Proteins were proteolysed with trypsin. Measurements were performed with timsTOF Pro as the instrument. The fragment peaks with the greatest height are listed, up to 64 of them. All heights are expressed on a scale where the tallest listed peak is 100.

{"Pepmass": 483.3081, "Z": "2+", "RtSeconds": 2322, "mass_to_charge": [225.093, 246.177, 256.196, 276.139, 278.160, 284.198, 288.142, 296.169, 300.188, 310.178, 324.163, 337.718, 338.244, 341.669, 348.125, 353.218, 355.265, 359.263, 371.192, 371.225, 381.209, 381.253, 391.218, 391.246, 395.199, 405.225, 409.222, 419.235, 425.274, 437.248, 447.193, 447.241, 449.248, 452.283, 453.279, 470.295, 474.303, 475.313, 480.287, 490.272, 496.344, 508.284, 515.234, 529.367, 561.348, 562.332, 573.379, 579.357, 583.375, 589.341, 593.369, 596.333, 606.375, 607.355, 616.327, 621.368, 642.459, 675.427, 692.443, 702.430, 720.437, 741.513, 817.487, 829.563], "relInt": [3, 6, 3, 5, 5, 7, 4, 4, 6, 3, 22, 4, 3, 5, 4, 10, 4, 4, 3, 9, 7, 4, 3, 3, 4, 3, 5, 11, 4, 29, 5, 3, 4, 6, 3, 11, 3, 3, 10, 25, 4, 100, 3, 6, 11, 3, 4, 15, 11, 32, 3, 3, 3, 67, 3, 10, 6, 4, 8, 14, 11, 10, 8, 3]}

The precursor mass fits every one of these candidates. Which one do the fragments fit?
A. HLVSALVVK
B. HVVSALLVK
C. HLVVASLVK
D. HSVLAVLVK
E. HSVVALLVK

Candidate D. Compare the matched b and y ions: 6 for A, 4 for B, 4 for C, 10 for D and 7 for E.

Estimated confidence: 0.99
Explained peaks: 508.284 is b5 | 607.355 is b6 | 589.341 is b6-H2O | 437.248 is b4 | 490.272 is b5-H2O | 324.163 is b3 | 579.357 is a6 | 702.430 is b7-H2O | 720.437 is b7 | 419.235 is b4-H2O | 741.513 is y7 | 480.287 is a5 | 371.225 is internal SVLA | 692.443 is a7 | 246.177 is y2 | 300.188 is internal SVL | 642.459 is y6 | 529.367 is y5 | 359.263 is y3 | 296.169 is a3 | 225.093 is b2 | 474.303 is prec-H2O²⁺